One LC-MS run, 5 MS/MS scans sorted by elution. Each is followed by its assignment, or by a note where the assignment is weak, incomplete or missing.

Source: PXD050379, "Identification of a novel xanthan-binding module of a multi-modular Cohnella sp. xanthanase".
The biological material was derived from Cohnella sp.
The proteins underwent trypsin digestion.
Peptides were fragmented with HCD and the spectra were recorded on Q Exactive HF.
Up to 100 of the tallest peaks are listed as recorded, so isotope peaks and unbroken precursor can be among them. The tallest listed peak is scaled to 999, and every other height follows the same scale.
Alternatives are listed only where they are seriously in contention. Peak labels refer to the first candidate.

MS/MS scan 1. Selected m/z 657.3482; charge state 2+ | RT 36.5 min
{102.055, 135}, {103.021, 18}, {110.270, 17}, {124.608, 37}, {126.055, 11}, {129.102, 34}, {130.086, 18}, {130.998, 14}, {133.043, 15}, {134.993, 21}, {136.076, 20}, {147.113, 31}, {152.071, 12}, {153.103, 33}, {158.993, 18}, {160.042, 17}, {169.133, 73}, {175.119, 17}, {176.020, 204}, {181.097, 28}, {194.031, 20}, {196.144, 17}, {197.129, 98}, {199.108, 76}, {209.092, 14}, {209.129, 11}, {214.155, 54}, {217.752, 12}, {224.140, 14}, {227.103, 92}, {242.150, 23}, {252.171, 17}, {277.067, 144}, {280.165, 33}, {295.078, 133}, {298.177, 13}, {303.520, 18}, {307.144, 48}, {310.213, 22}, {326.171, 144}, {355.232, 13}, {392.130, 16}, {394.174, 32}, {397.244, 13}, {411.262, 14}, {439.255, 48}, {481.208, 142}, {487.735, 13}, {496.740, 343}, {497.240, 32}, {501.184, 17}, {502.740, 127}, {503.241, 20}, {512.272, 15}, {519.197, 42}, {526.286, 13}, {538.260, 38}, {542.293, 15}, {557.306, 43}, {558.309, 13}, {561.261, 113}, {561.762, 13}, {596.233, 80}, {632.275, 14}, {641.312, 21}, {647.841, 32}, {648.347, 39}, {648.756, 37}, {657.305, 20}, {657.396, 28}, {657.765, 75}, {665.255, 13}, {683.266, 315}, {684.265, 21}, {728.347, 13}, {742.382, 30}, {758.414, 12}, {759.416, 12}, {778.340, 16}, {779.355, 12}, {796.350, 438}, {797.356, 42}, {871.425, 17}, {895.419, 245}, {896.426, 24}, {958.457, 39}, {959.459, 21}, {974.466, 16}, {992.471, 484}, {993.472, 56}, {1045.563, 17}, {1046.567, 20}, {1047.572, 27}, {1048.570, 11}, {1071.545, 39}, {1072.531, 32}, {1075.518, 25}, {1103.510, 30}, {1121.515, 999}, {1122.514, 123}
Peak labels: 175.119 -> y1 +R; 557.306 -> y5; 742.382 -> y7 +GQ; 871.425 -> y8 +E; 958.457 -> y9 +S; 1071.545 -> y10 +L; 242.150 -> b2 +QI; 355.232 -> b3 +L; 224.140 -> b2-H2O; 214.155 -> a2; 647.841 -> precursor-H2O^2+; 102.055 -> imm(E); 558.309 -> y5 13C; 648.347 -> precursor-H2O^2+ 13C; 959.459 -> y9 13C
Interpretation: QILSEGQPAVDR picked at isotope +1
Probability: 0.45
Runners-up: none of these 0.55

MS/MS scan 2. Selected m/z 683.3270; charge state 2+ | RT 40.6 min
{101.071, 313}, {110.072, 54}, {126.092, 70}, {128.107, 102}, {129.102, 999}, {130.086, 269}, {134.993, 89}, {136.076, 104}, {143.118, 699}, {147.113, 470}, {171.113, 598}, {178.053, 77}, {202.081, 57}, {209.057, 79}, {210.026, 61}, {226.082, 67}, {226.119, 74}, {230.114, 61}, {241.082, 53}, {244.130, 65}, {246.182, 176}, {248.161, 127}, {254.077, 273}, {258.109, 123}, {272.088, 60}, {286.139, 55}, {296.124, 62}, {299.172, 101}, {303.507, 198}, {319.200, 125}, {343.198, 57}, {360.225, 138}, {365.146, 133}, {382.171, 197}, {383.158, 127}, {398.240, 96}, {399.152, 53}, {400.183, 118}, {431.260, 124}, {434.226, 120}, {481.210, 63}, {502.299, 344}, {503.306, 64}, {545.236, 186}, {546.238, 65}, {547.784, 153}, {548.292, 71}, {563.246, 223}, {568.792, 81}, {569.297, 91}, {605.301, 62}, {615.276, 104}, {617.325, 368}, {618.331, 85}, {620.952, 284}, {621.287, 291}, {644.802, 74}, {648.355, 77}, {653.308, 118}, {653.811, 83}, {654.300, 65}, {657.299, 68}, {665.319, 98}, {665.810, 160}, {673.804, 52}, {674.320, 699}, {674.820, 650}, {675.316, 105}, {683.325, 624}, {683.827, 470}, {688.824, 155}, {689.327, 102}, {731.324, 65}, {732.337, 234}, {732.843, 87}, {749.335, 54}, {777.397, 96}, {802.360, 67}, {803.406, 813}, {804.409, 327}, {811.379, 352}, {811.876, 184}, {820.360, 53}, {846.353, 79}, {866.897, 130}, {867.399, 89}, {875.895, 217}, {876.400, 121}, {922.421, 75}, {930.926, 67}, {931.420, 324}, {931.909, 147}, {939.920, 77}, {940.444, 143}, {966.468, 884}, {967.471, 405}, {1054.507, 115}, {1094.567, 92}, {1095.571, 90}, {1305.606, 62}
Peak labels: 147.113 -> y1 +K; 246.182 -> y2 +V; 360.225 -> y3 +N; 431.260 -> y4 +A; 502.299 -> y5 +A; 617.325 -> y6 +D; 803.406 -> y7 +W; 966.468 -> y8 +Y; 1094.567 -> y9 +K; 547.784 -> y9^2+; 605.301 -> y10^2+ +D; 272.088 -> b2 +[+42.0106]-ND; 400.183 -> b3 +K; 563.246 -> b4 +Y; 749.335 -> b5 +W; 129.102 -> y1-H2O; 130.086 -> y1-NH3; 343.198 -> y3-NH3; 254.077 -> b2-H2O; 382.171 -> b3-H2O; 383.158 -> b3-NH3; 545.236 -> b4-H2O; 731.324 -> b5-H2O; 846.353 -> b6-H2O; 674.320 -> precursor-H2O^2+; 683.325 -> precursor^2+; 244.130 -> int DK; 258.109 -> int DAA; 136.076 -> imm(Y); 503.306 -> y5 13C; 546.238 -> b4-H2O 13C; 618.331 -> y6 13C; 674.820 -> precursor-H2O^2+ 13C; 675.316 -> precursor-H2O^2+ 13C2; 683.827 -> precursor^2+ 13C; 804.409 -> y7 13C; 967.471 -> y8 13C; 1095.571 -> y9 13C
Interpretation: [+42.0106]-NDKYWDAANVK
Probability: 0.90

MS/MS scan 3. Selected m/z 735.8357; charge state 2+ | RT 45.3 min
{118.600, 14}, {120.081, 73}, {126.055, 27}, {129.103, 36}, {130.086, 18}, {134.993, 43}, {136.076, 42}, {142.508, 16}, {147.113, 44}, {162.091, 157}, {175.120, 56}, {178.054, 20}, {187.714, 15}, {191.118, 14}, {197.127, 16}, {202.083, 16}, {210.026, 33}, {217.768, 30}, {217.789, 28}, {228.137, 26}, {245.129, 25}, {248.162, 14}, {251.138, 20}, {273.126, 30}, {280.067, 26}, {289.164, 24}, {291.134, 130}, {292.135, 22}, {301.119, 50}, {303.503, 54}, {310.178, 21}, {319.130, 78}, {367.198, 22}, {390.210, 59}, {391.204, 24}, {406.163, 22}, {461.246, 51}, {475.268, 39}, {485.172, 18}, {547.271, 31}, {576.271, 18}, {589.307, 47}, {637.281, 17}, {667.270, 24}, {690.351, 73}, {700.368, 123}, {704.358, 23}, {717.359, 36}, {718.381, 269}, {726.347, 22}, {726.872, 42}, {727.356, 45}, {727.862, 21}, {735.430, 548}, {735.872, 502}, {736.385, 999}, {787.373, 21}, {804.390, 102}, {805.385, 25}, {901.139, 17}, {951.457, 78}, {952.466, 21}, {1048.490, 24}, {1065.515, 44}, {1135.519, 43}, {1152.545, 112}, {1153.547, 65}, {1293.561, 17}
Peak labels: 175.120 -> y1 +R; 289.164 -> y2 +N; 390.210 -> y3 +T; 461.246 -> y4 +A; 589.307 -> y5 +Q; 690.351 -> y6 +T; 804.390 -> y7 +N; 951.457 -> y8 +F; 1065.515 -> y9 +N; 1152.545 -> y10 +S; 319.130 -> b2 +[+42.0106]-FE; 406.163 -> b3 +S; 667.270 -> b5 +NF; 787.373 -> y7-NH3; 1048.490 -> y9-NH3; 1135.519 -> y10-NH3; 301.119 -> b2-H2O; 162.091 -> a1; 291.134 -> a2; 202.083 -> int SN; 120.081 -> imm(F); 292.135 -> a2 13C; 952.466 -> y8 13C; 1153.547 -> y10 13C
Interpretation: [+42.0106]-FESNFNTQATNR
Probability: 0.80
Runners-up: none of these 0.20

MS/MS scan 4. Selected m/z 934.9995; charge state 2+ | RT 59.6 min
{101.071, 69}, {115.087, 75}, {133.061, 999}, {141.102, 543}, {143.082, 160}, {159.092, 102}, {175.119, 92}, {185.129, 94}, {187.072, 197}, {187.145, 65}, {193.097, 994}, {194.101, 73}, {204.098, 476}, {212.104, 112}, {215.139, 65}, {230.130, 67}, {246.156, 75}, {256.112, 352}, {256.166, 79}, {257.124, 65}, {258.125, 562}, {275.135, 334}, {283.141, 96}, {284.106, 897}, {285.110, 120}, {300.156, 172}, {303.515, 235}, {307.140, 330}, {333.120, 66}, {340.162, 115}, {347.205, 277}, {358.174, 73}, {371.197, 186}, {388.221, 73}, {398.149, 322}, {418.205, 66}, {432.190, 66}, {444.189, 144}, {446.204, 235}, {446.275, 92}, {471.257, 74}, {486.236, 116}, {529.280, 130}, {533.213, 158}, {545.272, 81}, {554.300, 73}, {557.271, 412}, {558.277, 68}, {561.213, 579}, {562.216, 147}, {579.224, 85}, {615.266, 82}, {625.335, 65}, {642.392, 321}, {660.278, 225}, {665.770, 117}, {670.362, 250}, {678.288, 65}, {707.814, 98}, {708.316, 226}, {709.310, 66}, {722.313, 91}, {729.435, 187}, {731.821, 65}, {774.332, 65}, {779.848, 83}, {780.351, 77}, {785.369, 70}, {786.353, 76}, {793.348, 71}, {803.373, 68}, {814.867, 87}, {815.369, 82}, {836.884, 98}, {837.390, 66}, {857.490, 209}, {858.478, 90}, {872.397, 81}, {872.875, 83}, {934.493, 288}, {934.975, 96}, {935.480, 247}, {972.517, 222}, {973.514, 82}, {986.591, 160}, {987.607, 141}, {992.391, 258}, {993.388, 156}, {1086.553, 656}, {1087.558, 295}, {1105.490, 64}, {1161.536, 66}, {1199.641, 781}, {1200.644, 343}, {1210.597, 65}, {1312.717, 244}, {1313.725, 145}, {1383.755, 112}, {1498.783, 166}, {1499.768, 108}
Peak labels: 175.119 -> y1 +R; 246.156 -> y2 +A; 347.205 -> y3 +T; 446.275 -> y4 +V; 729.435 -> y7 +AP[+15.9949]V; 857.490 -> y8 +Q; 972.517 -> y9 +D; 1086.553 -> y10 +N; 1199.641 -> y11 +L; 1312.717 -> y12 +I; 1383.755 -> y13 +A; 1498.783 -> y14 +D; 258.125 -> b2 +AW; 486.236 -> b4 +ID; 557.271 -> b5 +A; 670.362 -> b6 +I; 230.130 -> a2; 529.280 -> a5; 300.156 -> int IDA; 101.071 -> imm(Q); 159.092 -> imm(W); 558.277 -> b5 13C; 973.514 -> y9 13C; 1087.558 -> y10 13C; 1200.644 -> y11 13C; 1313.725 -> y12 13C
Interpretation: AWIDAILNDQAP[+15.9949]VVTAR
Probability: 0.35
Runners-up: none of these 0.65

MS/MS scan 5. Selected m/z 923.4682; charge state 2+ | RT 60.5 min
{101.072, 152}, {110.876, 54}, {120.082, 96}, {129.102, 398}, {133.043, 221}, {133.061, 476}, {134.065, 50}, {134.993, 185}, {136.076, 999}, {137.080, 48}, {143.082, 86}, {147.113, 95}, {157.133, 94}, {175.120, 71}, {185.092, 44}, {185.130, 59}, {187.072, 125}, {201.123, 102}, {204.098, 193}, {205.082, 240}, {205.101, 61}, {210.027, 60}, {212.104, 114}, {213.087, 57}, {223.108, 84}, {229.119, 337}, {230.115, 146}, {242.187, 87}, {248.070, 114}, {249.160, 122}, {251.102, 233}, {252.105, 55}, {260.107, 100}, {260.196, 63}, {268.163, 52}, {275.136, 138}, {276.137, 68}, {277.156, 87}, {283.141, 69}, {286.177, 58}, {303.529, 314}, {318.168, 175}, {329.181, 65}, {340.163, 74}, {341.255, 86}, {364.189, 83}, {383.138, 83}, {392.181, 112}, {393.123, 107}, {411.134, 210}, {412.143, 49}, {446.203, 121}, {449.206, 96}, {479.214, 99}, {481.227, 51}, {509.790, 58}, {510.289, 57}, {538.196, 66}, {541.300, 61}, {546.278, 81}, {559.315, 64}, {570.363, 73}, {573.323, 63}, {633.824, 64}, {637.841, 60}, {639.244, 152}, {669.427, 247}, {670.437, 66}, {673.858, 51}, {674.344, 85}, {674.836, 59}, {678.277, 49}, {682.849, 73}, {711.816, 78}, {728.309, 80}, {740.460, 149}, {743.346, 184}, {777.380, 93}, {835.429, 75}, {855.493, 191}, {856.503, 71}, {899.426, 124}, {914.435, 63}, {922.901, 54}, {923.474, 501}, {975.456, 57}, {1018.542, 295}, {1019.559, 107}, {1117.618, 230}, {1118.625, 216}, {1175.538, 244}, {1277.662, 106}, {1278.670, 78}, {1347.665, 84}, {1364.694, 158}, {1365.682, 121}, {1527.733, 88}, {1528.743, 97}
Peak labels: 205.082 -> y2 +DA; 318.168 -> y3 +L; 481.227 -> y4 +Y; 242.187 -> b2 +LK; 341.255 -> b3 +V; 570.363 -> b5 +TQ; 669.427 -> b6 +V; 740.460 -> b7 +A; 855.493 -> b8 +D; 1018.542 -> b9 +Y; 509.790 -> b9^2+; 1117.618 -> b10 +V; 559.315 -> b10^2+; 1277.662 -> b11 +C[+57.0215]; 1364.694 -> b12 +S; 682.849 -> b12^2+; 1527.733 -> b13 +Y; 187.072 -> y2-H2O; 1347.665 -> b12-NH3; 674.344 -> b12-NH3^2+; 914.435 -> precursor-NH3^2+; 329.181 -> int VTQ; 364.189 -> int SYL; 392.181 -> int YLD; 393.123 -> int C[+57.0215]SY-H2O; 411.134 -> int C[+57.0215]SY; 449.206 -> int VADY; 479.214 -> int SYLD; 538.196 -> int DYVC[+57.0215]; 101.072 -> imm(Q); 133.043 -> imm(C(cam)); 136.076 -> imm(Y); 137.080 -> imm(Y) 13C; 510.289 -> b9^2+ 13C; 856.503 -> b8 13C; 1118.625 -> b10 13C; 1278.670 -> b11 13C; 1528.743 -> b13 13C
Interpretation: LKVTQVADYVC[+57.0215]SYLDA picked at isotope +1
Probability: 0.99